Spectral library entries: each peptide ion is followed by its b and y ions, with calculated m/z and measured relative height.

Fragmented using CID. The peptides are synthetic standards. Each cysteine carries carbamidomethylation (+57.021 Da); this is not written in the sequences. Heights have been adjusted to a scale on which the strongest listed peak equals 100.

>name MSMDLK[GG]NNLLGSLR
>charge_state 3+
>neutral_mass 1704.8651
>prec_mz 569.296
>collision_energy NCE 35
mz;I %;annotation
219.080;5;b(2)+
273.174;2;y(5)++
288.203;2;y(2)+
329.716;1;y(6)++
350.120;2;b(3)+
375.235;4;y(3)+
386.737;1;y(7)++
410.688;1;b(6)++
432.257;84;y(4)+
443.759;4;y(8)++
465.147;7;b(4)+
467.710;3;b(7)++
524.731;6;b(8)++
545.341;100;y(5)+
578.231;11;b(5)+
581.273;17;b(9)++
621.370;14;y(10)++
637.815;20;b(10)++
658.425;9;y(6)+
666.326;2;b(11)++
678.883;15;y(11)++
744.404;20;y(12)++
772.468;3;y(7)+
787.920;27;y(13)++
820.369;6;b(6)+
886.510;2;y(8)+
934.412;3;b(7)+
1048.455;2;b(8)+
1161.539;1;b(9)+
//

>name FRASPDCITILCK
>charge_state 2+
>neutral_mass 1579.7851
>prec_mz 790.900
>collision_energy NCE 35
mz;I %;annotation
304.177;8;b(2)+
307.143;53;y(2)+
337.666;2;b(6)++
374.225;2;y(6)++
375.214;8;b(3)+
417.682;8;b(7)++
420.228;44;y(3)+
454.241;3;y(7)++
462.246;15;b(4)+
474.224;14;b(8)++
511.754;7;y(8)++
524.748;11;b(9)++
533.312;16;y(4)+
559.299;9;b(5)+
560.280;7;y(9)++
581.290;8;b(10)++
603.797;3;y(10)++
634.359;30;y(5)+
637.832;6;b(11)++
639.315;6;y(11)++
674.326;97;b(6)+
717.847;15;b(12)++
747.443;53;y(6)+
834.356;13;b(7)+
907.474;64;y(7)+
947.440;34;b(8)+
1022.501;3;y(8)+
1048.488;29;b(9)+
1119.554;15;y(9)+
1161.572;87;b(10)+
1206.586;6;y(10)+
1274.656;100;b(11)+
1277.623;17;y(11)+
1434.687;17;b(12)+
//

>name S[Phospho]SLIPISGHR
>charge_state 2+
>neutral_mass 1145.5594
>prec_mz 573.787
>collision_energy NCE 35
mz;I %;annotation
333.688;5;y(6)++
368.122;40;b(3)+
369.199;7;y(3)+
390.230;8;y(7)++
446.772;2;y(8)++
456.231;5;y(4)+
481.206;15;b(4)+
490.288;4;y(9)++
666.368;100;y(6)+
779.452;11;y(7)+
//

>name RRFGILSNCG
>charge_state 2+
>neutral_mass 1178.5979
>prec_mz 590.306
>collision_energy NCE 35
mz;I %;annotation
236.070;88;y(2)+
313.210;22;b(2)+
315.695;18;b(5)++
350.113;38;y(3)+
372.237;40;b(6)++
415.753;28;b(7)++
437.145;28;y(4)+
460.278;12;b(3)+
472.775;100;b(8)++
512.256;6;y(9)++
517.299;16;b(4)+
550.229;44;y(5)+
552.790;74;b(9)++
630.383;16;b(5)+
663.313;6;y(6)+
720.334;10;y(7)+
743.468;12;b(6)+
830.500;6;b(7)+
867.403;24;y(8)+
944.542;6;b(8)+
1023.504;24;y(9)+
//

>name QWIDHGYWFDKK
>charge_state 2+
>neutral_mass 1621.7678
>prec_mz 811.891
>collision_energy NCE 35
mz;I %;annotation
275.208;34;y(2)+
315.145;3;b(2)+
390.235;3;y(3)+
428.229;3;b(3)+
537.303;10;y(4)+
540.767;83;y(8)++
543.256;17;b(4)+
598.280;10;y(9)++
654.822;14;y(10)++
674.791;3;b(10)++
680.315;28;b(5)+
723.382;21;y(5)+
737.337;10;b(6)+
738.838;48;b(11)++
747.862;59;y(11)++
886.446;7;y(6)+
900.400;7;b(7)+
943.467;31;y(7)+
1080.526;100;y(8)+
1086.479;7;b(8)+
1195.553;17;y(9)+
1233.548;3;b(9)+
1308.637;17;y(10)+
1348.575;41;b(10)+
1476.670;7;b(11)+
//

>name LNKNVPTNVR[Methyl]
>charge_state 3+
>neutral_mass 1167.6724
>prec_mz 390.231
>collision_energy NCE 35
mz;I %;annotation
189.135;1;y(1)+
228.134;2;b(2)+
285.174;3;b(5)++
288.203;1;y(2)+
300.677;11;y(5)++
333.700;1;b(6)++
384.224;100;b(7)++
402.246;4;y(3)+
470.272;7;b(4)+
471.280;6;y(8)++
503.294;2;y(4)+
528.301;7;y(9)++
569.341;5;b(5)+
600.346;5;y(5)+
//

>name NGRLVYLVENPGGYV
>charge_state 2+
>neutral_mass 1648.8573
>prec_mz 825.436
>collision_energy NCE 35
mz;I %;annotation
281.150;2;y(2)+
328.173;3;b(3)+
338.171;1;y(3)+
395.193;1;y(4)+
408.740;2;b(7)++
441.257;2;b(4)+
492.245;66;y(5)+
522.795;2;b(9)++
540.325;27;b(5)+
579.817;4;b(10)++
606.288;29;y(6)+
628.343;5;b(11)++
656.854;2;b(12)++
685.365;14;b(13)++
703.389;30;b(6)+
735.331;36;y(7)+
739.904;4;y(13)++
766.896;100;b(14)++
768.414;18;y(14)++
816.473;62;b(7)+
834.399;8;y(8)+
915.541;63;b(8)+
947.483;19;y(9)+
1044.584;39;b(9)+
1110.547;29;y(10)+
1158.627;78;b(10)+
1209.615;3;y(11)+
1312.701;3;b(12)+
1369.722;6;b(13)+
//

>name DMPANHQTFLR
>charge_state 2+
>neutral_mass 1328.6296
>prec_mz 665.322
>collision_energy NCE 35
mz;I %;annotation
435.271;1;y(3)+
458.243;3;y(7)++
493.762;2;y(8)++
536.319;4;y(4)+
542.288;100;y(9)++
607.809;45;y(10)++
794.325;1;b(7)+
801.437;6;y(6)+
915.480;4;y(7)+
986.517;3;y(8)+
1083.569;6;y(9)+
1155.525;2;b(10)+
//

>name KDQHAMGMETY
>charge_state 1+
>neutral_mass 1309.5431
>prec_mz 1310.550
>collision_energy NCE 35
mz;I %;annotation
509.247;15;b(4)+
580.284;22;b(5)+
600.233;1;y(5)+
711.324;31;b(6)+
731.274;5;y(6)+
768.346;26;b(7)+
802.311;6;y(7)+
899.386;59;b(8)+
939.370;28;y(8)+
1028.429;100;b(9)+
1067.428;21;y(9)+
1129.476;85;b(10)+
1182.455;26;y(10)+
//